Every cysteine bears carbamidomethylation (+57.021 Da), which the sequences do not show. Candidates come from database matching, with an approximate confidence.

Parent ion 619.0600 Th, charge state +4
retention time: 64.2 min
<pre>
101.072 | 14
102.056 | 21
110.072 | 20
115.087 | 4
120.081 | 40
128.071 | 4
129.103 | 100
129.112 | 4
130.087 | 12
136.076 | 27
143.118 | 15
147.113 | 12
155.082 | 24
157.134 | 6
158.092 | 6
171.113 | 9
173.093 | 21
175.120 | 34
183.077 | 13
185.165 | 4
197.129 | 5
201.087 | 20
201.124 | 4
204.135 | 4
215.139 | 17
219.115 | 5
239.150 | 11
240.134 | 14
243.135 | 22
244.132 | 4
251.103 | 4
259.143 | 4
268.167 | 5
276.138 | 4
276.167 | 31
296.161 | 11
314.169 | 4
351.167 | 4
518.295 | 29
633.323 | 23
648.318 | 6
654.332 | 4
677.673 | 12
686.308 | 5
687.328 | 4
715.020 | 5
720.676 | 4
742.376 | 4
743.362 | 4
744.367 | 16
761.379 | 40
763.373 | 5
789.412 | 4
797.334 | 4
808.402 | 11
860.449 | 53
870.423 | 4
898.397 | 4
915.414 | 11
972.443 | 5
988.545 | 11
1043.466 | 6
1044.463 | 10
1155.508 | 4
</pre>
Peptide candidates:
  EALEAAEREETQQKVQDLETR (99%)
PTMs: none; Elemental formula: C101H169N31O41; Share of listed intensity explained: 47%; Source protein: Homer protein homolog 3 (HOMER3, Q9NSC5); Location: 283-303; Protein's organism: Homo sapiens; Stretches of unproven order: E1-A2, A5-R8, E9-Q13, L18-E19
Peak annotations: Q immonium 101.072; a(1) 102.056; R immonium 129.112; y(1)-17 158.092; a(2) 173.093; y(1) 175.120; b(2)-18 183.077; b(2) 201.087; internal LE-28 215.139; internal LE 243.135; y(2)-17 259.143; y(2) 276.167; b(3)-18 296.161; b(3) 314.169; y(4) 518.295; y(5) 633.323; y(17)(3+) 677.673; y(6)-18 743.362; y(6) 761.379; y(7) 860.449; b(8) 870.423; y(8) 988.545

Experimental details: The biological material was derived from Homo sapiens. The sample: material: fibroblast cells; treatment: interleukin 1-beta; extract: nuclear protein fraction; method: data-dependent LC-MS/MS, Q Exactive, label-free. Proteolysis was carried out with trypsin. Frag. method: HCD.